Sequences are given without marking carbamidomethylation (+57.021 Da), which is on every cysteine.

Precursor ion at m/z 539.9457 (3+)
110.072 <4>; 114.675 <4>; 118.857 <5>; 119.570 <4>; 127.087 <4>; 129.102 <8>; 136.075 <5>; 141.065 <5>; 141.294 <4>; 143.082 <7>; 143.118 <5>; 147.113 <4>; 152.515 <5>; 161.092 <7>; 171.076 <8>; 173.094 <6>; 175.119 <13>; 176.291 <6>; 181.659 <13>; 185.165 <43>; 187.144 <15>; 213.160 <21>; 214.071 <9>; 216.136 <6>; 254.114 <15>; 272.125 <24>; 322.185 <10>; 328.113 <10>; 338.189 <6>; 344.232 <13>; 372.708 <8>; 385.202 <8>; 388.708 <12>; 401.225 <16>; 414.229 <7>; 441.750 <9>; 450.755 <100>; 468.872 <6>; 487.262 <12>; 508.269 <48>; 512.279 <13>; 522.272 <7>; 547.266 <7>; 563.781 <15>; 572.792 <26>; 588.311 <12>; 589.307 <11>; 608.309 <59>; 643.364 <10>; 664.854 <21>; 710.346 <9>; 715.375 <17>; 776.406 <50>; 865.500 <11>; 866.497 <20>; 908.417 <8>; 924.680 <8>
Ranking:
  STTLAEN(+0.98)GVTPSAGRR, probability 0.99
Formula: C65H112N22O26
Monoisotopic mass: 1616.8118 Da
Precursor mass error: +2.1 ppm
Matched intensity: 46%
Bond coverage: 9 of 15
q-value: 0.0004
Neutral mass: 1616.815 Da
Fragment annotation: 161.092 = a2, 171.076 = b2-H2O, 175.119 = y1, 272.125 = b3-H2O, 322.185 = y6++, 372.708 = y7++, 441.750 = y9-H2O++, 450.755 = y9++, 508.269 = y10++, 563.781 = y11-H2O++, 572.792 = y11++, 608.309 = y12++, 643.364 = y6, 664.854 = y13++, 715.375 = y14++

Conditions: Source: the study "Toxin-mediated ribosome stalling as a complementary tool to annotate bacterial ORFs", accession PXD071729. organism=Mycobacterium tuberculosis H37Rv. Proteolysis: trypsin. MS instrument: Orbitrap Eclipse.